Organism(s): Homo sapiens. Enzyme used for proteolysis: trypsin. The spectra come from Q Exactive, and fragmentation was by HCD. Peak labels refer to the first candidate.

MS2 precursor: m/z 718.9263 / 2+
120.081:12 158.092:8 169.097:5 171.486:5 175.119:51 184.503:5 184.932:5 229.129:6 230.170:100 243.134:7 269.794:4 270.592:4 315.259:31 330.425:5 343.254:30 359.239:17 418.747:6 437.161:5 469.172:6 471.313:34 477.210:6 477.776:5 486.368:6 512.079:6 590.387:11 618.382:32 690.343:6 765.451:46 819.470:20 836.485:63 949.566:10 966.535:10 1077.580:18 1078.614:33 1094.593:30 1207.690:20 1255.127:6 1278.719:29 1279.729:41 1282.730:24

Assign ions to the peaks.
- 175.12: y1 +R
- 359.24: y3 +IA
- 819.47: y7
- 966.54: y8 +F
- 1094.59: y9 +Q
- 343.25: b1 +[TMT6plex]-I
- 471.31: b2 +Q
- 618.38: b3 +F
- 765.45: b4 +F
- 836.49: b5 +A
- 949.57: b6 +I
- 1078.61: b7 +E
- 158.09: y1-NH3
- 229.13: y2-NH3
- 1077.58: y9-NH3
- 315.26: a1
- 590.39: a3
- 243.13: int IE
- 120.08: F immonium
- 230.17: whole tag

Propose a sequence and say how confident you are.
[TMT6plex]-IQFFAIEIAR - firm, 99%

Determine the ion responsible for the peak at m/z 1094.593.
What appears at m/z 1094.593 is y9, namely the last 9 residues (QFFAIEIAR), charge 1+.

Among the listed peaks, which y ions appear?
y1, y3, y7, y8 and y9.

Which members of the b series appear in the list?
b1, b2, b3, b4, b5, b6 and b7.